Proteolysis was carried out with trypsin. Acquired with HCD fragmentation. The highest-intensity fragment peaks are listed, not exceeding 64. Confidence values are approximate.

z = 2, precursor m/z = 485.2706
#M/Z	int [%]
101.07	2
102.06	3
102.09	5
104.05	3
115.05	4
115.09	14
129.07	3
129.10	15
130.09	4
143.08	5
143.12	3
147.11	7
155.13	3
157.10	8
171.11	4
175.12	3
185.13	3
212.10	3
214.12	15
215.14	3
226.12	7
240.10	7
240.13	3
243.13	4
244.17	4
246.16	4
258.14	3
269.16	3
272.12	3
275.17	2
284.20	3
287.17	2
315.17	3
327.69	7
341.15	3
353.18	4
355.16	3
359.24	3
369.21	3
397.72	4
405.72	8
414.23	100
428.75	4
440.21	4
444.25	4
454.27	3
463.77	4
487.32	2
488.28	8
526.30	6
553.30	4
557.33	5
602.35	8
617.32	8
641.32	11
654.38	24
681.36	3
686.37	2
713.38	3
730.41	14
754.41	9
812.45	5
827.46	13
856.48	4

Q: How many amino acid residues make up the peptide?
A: The peptide is 8 residues long.

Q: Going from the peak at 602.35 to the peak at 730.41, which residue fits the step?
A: Between the peaks lies a gap of 128.06, matching glutamine (Q), for which the residue mass is 128.06.

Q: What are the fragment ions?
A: 147.11 is y1+ +K; 275.17 is y2+ +Q; 487.32 is y4+ +VL; 244.17 is y4++; 602.35 is y5+ +D; 730.41 is y6+ +Q; 827.46 is y7+ +P; 414.23 is y7++; 143.08 is b1+ +(carb)-V; 240.13 is b2+ +P; 129.10 is y1-H2O+; 130.09 is y1-NH3+; 258.14 is y2-NH3+; 713.38 is y6-NH3+; 405.72 is y7-NH3++; 115.09 is a1+; 226.12 is internal PQ; 341.15 is internal PQD; 440.21 is internal PQDV; 553.30 is internal PQDVL; 681.36 is internal PQDVLQ; 101.07 is imm Q

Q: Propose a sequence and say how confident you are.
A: (carb)-VPQDVLQK (prob. 0.99)

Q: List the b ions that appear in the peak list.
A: b1 and b2.

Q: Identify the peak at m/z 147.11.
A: The signal at m/z 147.11 corresponds to y1+, namely the last residue (K), charge 1+.

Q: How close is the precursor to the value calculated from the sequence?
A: The theoretical m/z is 485.2718, which gives an error of -2.5 ppm.

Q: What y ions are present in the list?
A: y1, y2, y4, y5, y6 and y7.